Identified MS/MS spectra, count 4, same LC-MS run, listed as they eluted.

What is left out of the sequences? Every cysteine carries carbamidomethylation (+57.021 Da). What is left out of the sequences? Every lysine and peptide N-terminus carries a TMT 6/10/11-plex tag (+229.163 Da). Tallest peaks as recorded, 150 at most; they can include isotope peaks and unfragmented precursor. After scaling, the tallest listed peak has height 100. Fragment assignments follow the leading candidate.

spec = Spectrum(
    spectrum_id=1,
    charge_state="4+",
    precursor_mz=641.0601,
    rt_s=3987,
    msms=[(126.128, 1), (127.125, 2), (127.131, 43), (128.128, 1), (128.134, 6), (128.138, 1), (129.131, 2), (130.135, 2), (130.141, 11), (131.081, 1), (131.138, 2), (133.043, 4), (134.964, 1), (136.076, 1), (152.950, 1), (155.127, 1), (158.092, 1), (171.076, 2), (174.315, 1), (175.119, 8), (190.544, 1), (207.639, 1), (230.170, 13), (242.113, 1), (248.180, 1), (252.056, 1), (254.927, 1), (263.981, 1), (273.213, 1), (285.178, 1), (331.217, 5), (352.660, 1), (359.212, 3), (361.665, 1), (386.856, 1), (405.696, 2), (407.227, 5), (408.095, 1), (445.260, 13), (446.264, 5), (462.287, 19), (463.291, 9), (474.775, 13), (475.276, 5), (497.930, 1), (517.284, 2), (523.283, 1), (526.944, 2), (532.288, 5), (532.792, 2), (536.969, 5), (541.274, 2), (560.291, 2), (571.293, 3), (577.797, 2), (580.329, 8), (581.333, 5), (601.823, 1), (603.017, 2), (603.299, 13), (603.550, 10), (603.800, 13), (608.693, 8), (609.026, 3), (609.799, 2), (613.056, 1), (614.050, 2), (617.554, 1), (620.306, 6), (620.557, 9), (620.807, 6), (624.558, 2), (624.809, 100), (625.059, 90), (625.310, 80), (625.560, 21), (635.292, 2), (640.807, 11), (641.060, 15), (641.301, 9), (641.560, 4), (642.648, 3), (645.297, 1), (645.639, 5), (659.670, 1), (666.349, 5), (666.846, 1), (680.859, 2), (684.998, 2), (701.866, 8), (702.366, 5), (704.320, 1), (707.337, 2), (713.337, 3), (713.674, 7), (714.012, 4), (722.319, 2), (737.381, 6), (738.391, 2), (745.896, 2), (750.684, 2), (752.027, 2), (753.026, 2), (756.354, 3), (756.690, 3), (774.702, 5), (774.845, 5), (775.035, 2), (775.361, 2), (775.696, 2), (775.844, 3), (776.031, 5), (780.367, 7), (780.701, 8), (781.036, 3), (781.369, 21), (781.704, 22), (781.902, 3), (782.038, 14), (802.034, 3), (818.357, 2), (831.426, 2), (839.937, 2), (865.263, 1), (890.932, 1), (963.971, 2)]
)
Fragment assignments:
* 175.119 = y1 +R
* 474.775 = y7++
* 532.288 = y8++ +D
* 407.227 = y9+++ +R
* 745.896 = y12++ +AAE
* 839.937 = y14++ +TS
* 560.291 = y14+++
* 359.212 = b1 +E
* 635.292 = b3 +M(ox)E
* 722.319 = b4 +S
* 158.092 = y1-NH3
* 523.283 = y8-H2O++
* 601.823 = y9-NH3++
* 666.349 = y10-NH3++
* 701.866 = y11-NH3++
* 737.381 = y12-NH3++
* 831.426 = y14-NH3++
* 571.293 = b3-CH4SO
* 818.357 = b5-CH4SO
* 331.217 = a1
* 624.809 = p-CH4SO++++
* 640.807 = p++++
* 133.043 = Imm-C(cam)
* 230.170 = whole tag
* 126.128 = reporter
* 127.125 = reporter
* 127.131 = reporter
* 128.128 = reporter
* 128.134 = reporter
* 128.138 = reporter
* 129.131 = reporter
* 130.135 = reporter
* 130.141 = reporter
* 131.138 = reporter
* 475.276 = y7++ M+1
* 532.792 = y8++ M+1
* 625.059 = p-CH4SO++++ M+1
* 625.310 = p-CH4SO++++ M+2
* 625.560 = p-CH4SO++++ M+3
* 641.060 = p++++ M+1
* 666.846 = y10-NH3++ M+1
* 702.366 = y11-NH3++ M+1
Rank 1: EM(ox)ESCTSAAERDGSGTNKR isolated at M+1, 90%
Modified residues: oxidation on M2
Formula: C94[13C]8H172N30[15N]2O40S2
Source protein: Proline dehydrogenase 1, mitochondrial (PRODH, O43272)
Protein's organism: Homo sapiens

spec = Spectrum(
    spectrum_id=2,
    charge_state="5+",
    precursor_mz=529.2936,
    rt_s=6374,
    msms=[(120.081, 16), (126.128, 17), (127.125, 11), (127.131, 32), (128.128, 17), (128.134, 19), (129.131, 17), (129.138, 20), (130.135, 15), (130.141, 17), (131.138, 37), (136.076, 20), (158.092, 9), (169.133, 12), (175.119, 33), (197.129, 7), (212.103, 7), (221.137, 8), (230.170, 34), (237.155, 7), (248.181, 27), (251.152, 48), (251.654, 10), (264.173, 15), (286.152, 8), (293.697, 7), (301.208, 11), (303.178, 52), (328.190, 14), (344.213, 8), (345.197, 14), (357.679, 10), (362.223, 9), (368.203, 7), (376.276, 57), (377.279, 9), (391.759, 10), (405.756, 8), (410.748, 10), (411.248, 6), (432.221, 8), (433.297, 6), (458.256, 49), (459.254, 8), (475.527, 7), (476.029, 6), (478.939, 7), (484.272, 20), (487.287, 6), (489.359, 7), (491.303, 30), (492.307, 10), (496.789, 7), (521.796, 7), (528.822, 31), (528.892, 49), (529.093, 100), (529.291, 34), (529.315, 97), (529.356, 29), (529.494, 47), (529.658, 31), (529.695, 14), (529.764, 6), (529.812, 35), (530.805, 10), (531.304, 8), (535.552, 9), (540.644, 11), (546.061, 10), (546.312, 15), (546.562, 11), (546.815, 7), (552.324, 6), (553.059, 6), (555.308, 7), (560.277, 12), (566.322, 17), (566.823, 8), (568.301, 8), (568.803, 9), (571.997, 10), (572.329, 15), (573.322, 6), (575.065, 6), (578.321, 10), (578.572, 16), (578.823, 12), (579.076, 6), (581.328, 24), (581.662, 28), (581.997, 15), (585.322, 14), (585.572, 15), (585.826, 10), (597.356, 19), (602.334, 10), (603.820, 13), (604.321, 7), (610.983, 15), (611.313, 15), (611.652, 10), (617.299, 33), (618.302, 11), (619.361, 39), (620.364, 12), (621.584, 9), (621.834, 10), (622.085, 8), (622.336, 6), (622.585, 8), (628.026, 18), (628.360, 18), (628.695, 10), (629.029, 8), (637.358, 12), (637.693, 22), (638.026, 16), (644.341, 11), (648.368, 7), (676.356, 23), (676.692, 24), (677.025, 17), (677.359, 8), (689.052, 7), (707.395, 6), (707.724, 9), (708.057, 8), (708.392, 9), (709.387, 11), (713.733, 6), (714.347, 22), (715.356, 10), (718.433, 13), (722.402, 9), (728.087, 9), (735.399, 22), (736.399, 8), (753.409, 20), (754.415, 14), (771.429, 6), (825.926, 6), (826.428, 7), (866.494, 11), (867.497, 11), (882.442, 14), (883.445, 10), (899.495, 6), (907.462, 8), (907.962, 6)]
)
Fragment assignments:
* 175.119 = y1 +R
* 303.178 = y2 +Q
* 432.221 = y3 +E
* 560.277 = y5 +GA
* 617.299 = y6 +G
* 714.347 = y7 +P
* 357.679 = y7++
* 882.442 = y9 +PA
* 568.301 = y11++ +PR
* 603.820 = y12++ +A
* 610.983 = y17+++
* 676.356 = y19+++ +PV
* 345.197 = b1 +D
* 251.152 = b2++ +R
* 405.756 = b5++ +IPV
* 487.287 = b6++ +Y
* 566.322 = b8++ +SA
* 478.939 = b10+++ +FR
* 158.092 = y1-NH3
* 286.152 = y2-NH3
* 825.926 = y16-NH3++
* 907.462 = y17-NH3++
* 484.272 = b2-NH3
* 597.356 = b3-NH3
* 521.796 = b7-H2O++
* 709.387 = b10-NH3++
* 528.892 = p^5
* 212.103 = int(PGG)
* 120.081 = Imm-F
* 136.076 = Imm-Y
* 230.170 = whole tag
* 126.128 = reporter
* 127.125 = reporter
* 127.131 = reporter
* 128.128 = reporter
* 128.134 = reporter
* 129.131 = reporter
* 129.138 = reporter
* 130.135 = reporter
* 130.141 = reporter
* 131.138 = reporter
* 251.654 = b2++ M+1
* 529.093 = p^5 M+1
* 529.291 = p^5 M+2
* 529.494 = p^5 M+3
* 566.823 = b8++ M+1
* 568.803 = y11++ M+1
* 604.321 = y12++ M+1
* 611.313 = y17+++ M+1
* 611.652 = y17+++ M+2
* 618.302 = y6 M+1
* 676.692 = y19+++ M+1
* 677.025 = y19+++ M+2
* 677.359 = y19+++ M+3
* 715.356 = y7 M+1
* 826.428 = y16-NH3++ M+1
* 883.445 = y9 M+1
* 907.962 = y17-NH3++ M+1
Rank 1: DRIPVYSAFRAPRPAPGGAEQR isolated at M+2, 99%
Modified residues: only the fixed ones
Formula: C114[13C]4H187N36[15N]O32
Source protein: Endonuclease domain-containing 1 protein (ENDOD1, O94919)
Protein's organism: Homo sapiens

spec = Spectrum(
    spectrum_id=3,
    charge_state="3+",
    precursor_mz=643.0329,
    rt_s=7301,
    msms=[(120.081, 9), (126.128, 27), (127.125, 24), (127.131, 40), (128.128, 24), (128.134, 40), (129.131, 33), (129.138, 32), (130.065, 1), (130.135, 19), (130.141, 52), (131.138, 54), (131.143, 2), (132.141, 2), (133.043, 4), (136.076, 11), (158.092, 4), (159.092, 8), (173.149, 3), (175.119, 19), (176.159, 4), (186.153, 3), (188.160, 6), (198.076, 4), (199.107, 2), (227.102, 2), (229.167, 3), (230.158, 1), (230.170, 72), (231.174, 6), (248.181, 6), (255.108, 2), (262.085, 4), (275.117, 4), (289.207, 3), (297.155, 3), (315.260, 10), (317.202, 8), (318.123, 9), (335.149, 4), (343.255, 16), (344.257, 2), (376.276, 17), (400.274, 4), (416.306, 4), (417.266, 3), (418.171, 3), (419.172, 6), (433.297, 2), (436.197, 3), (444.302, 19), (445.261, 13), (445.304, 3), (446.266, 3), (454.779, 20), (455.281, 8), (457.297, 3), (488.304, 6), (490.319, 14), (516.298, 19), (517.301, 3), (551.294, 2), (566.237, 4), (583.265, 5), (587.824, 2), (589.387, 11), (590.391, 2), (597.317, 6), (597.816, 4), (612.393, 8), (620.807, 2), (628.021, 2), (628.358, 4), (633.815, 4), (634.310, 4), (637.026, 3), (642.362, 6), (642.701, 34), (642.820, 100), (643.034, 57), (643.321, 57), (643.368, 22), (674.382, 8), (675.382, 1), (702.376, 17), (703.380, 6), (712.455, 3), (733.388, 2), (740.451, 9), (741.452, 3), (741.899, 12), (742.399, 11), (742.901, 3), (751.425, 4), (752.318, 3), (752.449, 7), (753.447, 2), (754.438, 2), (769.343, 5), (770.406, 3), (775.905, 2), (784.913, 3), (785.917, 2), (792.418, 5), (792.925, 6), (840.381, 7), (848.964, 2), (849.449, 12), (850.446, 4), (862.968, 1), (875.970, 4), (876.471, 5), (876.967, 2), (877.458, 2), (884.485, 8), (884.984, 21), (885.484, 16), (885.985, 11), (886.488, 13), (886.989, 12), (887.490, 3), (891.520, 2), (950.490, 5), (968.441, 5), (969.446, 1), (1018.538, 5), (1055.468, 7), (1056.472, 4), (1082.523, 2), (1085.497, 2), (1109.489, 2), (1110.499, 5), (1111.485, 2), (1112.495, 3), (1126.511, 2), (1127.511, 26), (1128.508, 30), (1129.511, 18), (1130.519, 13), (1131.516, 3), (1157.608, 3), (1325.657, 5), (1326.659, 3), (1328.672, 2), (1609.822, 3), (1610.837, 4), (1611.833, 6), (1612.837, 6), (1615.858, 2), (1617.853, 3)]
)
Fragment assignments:
* 376.276 = y1 +K
* 490.319 = y2 +N
* 589.387 = y3 +V
* 752.449 = y4 +Y
* 454.779 = y5++ +R
* 741.899 = y10++
* 792.418 = y11++ +T
* 343.255 = b1 +L
* 444.302 = b2 +T
* 612.393 = b4 +PA
* 740.451 = b5 +Q
* 1018.538 = b7 +YD
* 587.824 = b8++ +R
* 775.905 = b11++ +YVN
* 891.520 = y5-NH3
* 733.388 = y10-NH3++
* 1157.608 = b8-NH3
* 315.260 = a1
* 416.306 = a2
* 712.455 = a5
* 637.026 = p-NH3+++
* 642.701 = p+++
* 297.155 = int(PAQ)
* 136.076 = Imm-Y
* 230.170 = whole tag
* 126.128 = reporter
* 127.125 = reporter
* 127.131 = reporter
* 128.128 = reporter
* 128.134 = reporter
* 129.131 = reporter
* 129.138 = reporter
* 130.135 = reporter
* 130.141 = reporter
* 131.138 = reporter
* 131.143 = reporter
* 132.141 = reporter M+1
* 231.174 = whole tag M+1
* 344.257 = b1 M+1
* 445.304 = b2 M+1
* 455.281 = y5++ M+1
* 590.391 = y3 M+1
* 643.034 = p+++ M+1
* 643.368 = p+++ M+2
* 741.452 = b5 M+1
* 742.399 = y10++ M+1
* 742.901 = y10++ M+2
* 753.447 = y4 M+1
* 792.925 = y11++ M+1
Rank 1: LTPAQYDRYVNK isolated at M+1, 99%
Modified residues: only the fixed ones
Formula: C82[13C]8H142N20[15N]2O24
Source protein: Periplakin (PPL, O60437)
Protein's organism: Homo sapiens

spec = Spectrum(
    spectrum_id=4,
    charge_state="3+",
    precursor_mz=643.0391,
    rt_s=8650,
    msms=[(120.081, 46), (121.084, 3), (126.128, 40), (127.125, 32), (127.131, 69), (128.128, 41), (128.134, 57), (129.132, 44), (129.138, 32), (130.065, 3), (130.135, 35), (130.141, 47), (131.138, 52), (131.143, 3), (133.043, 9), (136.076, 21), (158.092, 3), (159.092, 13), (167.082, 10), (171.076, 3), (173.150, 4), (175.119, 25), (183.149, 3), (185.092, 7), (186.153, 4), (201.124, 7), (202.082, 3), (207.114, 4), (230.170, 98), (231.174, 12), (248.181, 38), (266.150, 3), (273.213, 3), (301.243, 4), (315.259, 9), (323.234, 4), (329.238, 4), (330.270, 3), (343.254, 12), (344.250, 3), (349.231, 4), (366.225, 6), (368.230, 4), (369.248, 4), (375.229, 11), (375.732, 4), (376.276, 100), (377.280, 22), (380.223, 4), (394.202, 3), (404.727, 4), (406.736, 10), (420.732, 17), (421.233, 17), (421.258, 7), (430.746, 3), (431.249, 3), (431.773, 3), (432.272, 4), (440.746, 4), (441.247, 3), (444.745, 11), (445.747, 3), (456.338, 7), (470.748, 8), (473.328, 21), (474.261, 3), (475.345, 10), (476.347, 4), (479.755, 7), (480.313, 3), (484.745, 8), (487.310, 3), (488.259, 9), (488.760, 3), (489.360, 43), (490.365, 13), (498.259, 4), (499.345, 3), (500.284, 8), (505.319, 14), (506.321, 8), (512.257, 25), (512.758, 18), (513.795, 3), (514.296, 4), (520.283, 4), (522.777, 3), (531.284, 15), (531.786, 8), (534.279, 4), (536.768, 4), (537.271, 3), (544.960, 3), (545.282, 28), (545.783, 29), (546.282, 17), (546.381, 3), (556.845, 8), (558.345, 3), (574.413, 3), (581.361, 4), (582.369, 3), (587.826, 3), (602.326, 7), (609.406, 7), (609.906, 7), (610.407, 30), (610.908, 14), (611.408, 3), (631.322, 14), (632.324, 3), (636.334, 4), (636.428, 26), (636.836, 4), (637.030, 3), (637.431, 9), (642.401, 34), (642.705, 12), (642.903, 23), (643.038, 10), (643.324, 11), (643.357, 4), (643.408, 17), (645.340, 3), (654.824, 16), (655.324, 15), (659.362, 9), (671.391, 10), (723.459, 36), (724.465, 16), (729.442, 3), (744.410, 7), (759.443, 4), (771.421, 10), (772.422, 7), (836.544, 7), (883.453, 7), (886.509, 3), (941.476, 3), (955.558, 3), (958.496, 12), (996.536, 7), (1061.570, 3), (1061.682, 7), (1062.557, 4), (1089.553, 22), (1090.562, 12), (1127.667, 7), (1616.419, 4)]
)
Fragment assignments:
* 376.276 = y1 +K
* 489.360 = y2 +L
* 636.428 = y3 +F
* 723.459 = y4 +S
* 836.544 = y5 +L
* 759.443 = b4
* 380.223 = b4++
* 444.745 = b5++ +E
* 488.259 = b6++ +S
* 1089.553 = b7 +N
* 545.282 = b7++
* 645.340 = b9++ +LS
* 500.284 = b2-NH3
* 536.768 = b7-NH3++
* 636.334 = b9-H2O++
* 120.081 = Imm-F
* 230.170 = whole tag
* 126.128 = reporter
* 127.125 = reporter
* 127.131 = reporter
* 128.128 = reporter
* 128.134 = reporter
* 129.132 = reporter
* 129.138 = reporter
* 130.135 = reporter
* 130.141 = reporter
* 131.138 = reporter
* 131.143 = reporter
* 121.084 = Imm-F M+1
* 231.174 = whole tag M+1
* 377.280 = y1 M+1
* 488.760 = b6++ M+1
* 490.365 = y2 M+1
* 537.271 = b7-NH3++ M+1
* 545.783 = b7++ M+1
* 546.282 = b7++ M+2
* 636.836 = b9-H2O++ M+1
* 637.431 = y3 M+1
* 724.465 = y4 M+1
* 1090.562 = b7 M+1
Rank 1: RMLEESNLSFLK isolated at M+2, 99%
Modified residues: only the fixed ones
Formula: C80[13C]8H147N19[15N]2O24S
Source protein: Caspase-8 (CASP8, Q14790)
Protein's organism: Homo sapiens

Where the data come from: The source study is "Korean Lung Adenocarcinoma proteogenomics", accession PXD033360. The biological material was derived from Homo sapiens. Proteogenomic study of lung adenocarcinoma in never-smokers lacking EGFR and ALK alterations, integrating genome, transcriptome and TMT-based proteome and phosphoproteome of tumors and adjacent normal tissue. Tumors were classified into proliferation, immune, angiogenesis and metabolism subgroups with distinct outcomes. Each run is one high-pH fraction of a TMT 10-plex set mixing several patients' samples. Peptides were produced with trypsin as the protease. The peptide ions were fragmented by HCD; the mass spectrometer was Q Exactive.